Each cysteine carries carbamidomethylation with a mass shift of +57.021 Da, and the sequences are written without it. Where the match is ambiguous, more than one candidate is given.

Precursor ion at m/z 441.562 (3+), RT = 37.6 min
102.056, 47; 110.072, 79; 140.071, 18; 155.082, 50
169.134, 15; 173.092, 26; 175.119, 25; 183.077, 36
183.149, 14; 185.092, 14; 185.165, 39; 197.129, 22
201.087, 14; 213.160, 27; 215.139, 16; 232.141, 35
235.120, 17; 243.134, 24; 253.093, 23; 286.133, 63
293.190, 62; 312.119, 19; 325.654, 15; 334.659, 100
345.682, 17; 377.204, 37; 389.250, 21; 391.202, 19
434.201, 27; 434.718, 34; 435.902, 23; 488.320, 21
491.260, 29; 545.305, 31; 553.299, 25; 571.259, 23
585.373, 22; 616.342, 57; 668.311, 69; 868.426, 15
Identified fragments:
- a1, 102.06
- imm H, 110.07
- a2, 173.09
- y1, 175.12
- b2-H2O, 183.08
- int. LV-CO, 185.17
- b2, 201.09
- int. LV, 213.16
- int. EL-CO, 215.14
- y2, 232.14
- int. PH, 235.12
- int. EL, 243.13
- y5(2+), 286.13
- b3-H2O, 312.12
- y6-H2O(2+), 325.65
- y6(2+), 334.66
- y7(2+), 391.20
- y4, 434.20
- y5, 571.26
- y6, 668.31
Candidate: EAELVLPHSDGR
Certainty: 99%
Modifications: none; Elemental formula: C56H91N17O20; Calculated mass: 1321.6626 Da; Matched intensity: 57%; Backbone bonds with an ion: 7 of 11; From protein: GTPase HflX (hflX, A1B9J3); Protein positions: 386-397; Taxon: Paracoccus denitrificans; Neutral mass: 1321.664 Da

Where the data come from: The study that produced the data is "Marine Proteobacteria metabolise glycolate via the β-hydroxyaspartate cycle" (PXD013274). The sample was taken from Paracoccus denitrificans PD1222. Recorded for this sample: strain: PD1222; material: cells; time: mid-exponential phase; extract: SDS lysate, tryptic peptides (SP3). For digestion, trypsin was used. Acquired on Q Exactive.